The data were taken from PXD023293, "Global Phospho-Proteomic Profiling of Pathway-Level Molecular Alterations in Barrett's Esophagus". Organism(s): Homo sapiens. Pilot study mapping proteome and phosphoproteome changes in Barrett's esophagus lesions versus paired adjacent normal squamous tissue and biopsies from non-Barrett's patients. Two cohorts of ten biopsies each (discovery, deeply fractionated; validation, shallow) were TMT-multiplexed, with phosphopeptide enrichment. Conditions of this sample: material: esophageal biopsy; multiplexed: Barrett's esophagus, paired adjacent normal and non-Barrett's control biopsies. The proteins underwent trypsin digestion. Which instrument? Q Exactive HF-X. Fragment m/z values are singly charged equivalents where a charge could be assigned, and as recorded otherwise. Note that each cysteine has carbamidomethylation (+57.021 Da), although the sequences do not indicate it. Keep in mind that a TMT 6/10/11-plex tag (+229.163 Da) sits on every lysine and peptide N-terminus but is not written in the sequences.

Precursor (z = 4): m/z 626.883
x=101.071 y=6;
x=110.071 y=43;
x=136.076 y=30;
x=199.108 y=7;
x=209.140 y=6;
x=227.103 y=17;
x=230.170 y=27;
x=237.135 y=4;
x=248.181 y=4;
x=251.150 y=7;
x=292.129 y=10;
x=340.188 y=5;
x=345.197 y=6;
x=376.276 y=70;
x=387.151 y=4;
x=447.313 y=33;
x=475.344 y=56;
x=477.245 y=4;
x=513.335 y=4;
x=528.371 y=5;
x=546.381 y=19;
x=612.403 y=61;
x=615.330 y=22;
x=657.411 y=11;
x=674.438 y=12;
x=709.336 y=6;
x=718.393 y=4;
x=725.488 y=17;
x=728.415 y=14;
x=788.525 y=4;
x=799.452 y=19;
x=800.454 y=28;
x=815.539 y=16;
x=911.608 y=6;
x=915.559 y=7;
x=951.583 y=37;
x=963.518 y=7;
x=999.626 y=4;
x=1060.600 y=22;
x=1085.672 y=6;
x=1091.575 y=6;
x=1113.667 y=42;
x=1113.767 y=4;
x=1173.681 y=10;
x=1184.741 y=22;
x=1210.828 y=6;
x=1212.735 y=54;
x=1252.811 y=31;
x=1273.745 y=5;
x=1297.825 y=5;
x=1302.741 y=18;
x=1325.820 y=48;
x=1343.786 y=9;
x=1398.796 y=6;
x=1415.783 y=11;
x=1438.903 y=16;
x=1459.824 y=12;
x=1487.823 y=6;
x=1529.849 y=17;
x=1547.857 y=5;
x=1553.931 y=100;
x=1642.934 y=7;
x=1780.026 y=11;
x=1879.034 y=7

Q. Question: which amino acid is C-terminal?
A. The residue is lysine (K).

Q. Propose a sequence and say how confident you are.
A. DLKPSNVLLDPELHVK [99%]

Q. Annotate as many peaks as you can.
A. 110.071 -> H immonium, 199.108 -> internal PE-CO, 209.140 -> internal HV-CO, 227.103 -> internal PE, 230.170 -> tag ion, 237.135 -> internal HV, 251.150 -> internal LH, 340.188 -> internal PEL, 345.197 -> b1, 376.276 -> y1, 475.344 -> y2, 477.245 -> internal PELH, 612.403 -> y3, 725.488 -> y4, 815.539 -> b3, 951.583 -> y6, 999.626 -> b5, 1085.672 -> a6, 1113.667 -> b6, 1184.741 -> a7, 1212.735 -> b7, 1297.825 -> a8, 1325.820 -> b8, 1438.903 -> b9, 1553.931 -> b10, 1780.026 -> b12

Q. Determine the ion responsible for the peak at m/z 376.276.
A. What appears at m/z 376.276 is y1, namely the last residue (K), charge 1+.

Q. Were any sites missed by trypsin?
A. Missed sites: 0.